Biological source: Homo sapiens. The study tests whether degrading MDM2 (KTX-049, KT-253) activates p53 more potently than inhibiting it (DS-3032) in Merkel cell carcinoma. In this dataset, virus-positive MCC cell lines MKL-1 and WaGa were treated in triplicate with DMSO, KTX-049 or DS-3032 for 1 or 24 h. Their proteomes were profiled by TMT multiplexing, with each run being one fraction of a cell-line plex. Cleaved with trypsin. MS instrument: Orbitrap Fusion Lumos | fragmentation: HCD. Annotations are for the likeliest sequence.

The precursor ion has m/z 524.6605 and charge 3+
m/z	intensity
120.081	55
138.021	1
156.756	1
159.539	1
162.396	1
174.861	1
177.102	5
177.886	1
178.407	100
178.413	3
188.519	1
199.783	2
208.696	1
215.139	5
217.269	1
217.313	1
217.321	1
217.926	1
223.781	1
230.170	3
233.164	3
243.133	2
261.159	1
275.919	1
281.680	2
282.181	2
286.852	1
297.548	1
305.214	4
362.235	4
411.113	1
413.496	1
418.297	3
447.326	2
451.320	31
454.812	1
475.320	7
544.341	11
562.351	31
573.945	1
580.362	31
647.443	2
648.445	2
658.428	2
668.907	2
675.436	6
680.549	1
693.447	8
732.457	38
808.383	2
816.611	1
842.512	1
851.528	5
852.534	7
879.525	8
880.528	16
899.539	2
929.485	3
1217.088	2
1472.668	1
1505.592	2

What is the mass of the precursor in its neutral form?
By the relation M = (m/z − 1.00728) × 3, M is 1570.960 Da.

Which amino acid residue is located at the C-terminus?
Lysine, written K.

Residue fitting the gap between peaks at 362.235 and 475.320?
A gap of 113.085 fits leucine or isoleucine (L/I), residue mass 113.084.

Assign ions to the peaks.
451.320 y1; 580.362 y2; 693.447 y3; 362.235 b1; 475.320 b2; 562.351 b3; 675.436 b4; 732.457 b5; 879.525 b6; 281.680 y2-H2O^2; 544.341 b3-H2O; 447.326 a2; 647.443 a4; 851.528 a6; 215.139 internal LE-CO; 233.164 internal FL-CO; 243.133 internal LE; 261.159 internal FL; 120.081 immonium F; 305.214 cleaved tag

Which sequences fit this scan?
(tmtpro)-GLSLGFLEK(tmtpro), probability 0.99

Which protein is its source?
Midasin (MDN1, Q9NU22), residues 2897 to 2905.

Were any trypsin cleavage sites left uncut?
It has none.

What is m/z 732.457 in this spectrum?
Identity of m/z 732.457: b5 - the first 5 residues (GLSLG), charge 1+.